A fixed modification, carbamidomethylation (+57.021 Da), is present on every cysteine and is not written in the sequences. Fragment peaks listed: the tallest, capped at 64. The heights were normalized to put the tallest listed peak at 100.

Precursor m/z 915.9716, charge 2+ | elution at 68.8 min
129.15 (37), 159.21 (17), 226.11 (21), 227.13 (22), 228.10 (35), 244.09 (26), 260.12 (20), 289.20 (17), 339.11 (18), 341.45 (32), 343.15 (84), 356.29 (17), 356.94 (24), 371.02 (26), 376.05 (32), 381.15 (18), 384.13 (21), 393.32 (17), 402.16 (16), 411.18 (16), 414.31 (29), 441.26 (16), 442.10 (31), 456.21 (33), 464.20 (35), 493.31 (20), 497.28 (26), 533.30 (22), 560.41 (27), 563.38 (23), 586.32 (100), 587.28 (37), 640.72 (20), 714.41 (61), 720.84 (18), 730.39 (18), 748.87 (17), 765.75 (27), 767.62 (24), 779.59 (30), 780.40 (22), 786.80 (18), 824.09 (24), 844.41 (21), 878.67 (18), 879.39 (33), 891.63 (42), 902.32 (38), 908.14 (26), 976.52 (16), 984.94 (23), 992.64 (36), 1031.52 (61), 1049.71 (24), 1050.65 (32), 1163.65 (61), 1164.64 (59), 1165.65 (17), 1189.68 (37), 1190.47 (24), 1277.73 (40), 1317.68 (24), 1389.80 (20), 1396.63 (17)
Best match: VQDVLLNGNVSEVASMR - 99%
Modified residues: none; Chemical formula: C76H131N23O27S; Theoretical neutral mass: 1829.9305 Da; Error: -1.0 ppm; Explained intensity: 25%; Backbone bonds with an ion: 11 of 16; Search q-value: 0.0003; Residues the ladder does not order: V1-Q2, S11-E12, S15-R17
Ions assigned: {"b2": 228.10, "y2-NH3": 289.20, "b3": 343.15, "y3": 393.32, "a4": 414.31, "b4": 442.10, "y4": 464.20, "y5": 563.38, "y7": 779.59, "y8": 878.67, "y9": 992.64, "y10": 1049.71, "y11": 1163.65, "y13": 1389.80}

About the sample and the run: The sample originates from Methylorubrum extorquens PA1. The study examines how rare-earth elements such as La3+ regulate methanol dehydrogenases and other proteins in the phyllosphere bacterium Methylobacterium extorquens PA1. Proteomes of bacteria recovered from Arabidopsis thaliana leaves (in planta) were compared with those of bacteria grown on plates, and La3+-regulated proteins were identified in defined media. Cells lysed in 8 M urea by sonication, reduced with TCEP, alkylated with iodoacetamide, trypsin-digested, C18-desalted; nanoLC on a 50 cm EASY-Spray C18 column, Orbitrap Fusion DDA top-speed with HCD and ion-trap MS2. Experimental condition: strain: PA1; material: bacterial cells. The sample was digested using trypsin. The mass spectrometer used was Orbitrap Fusion, with HCD as the fragmentation method. The fragment scans are low resolution (about ±0.5 m/z).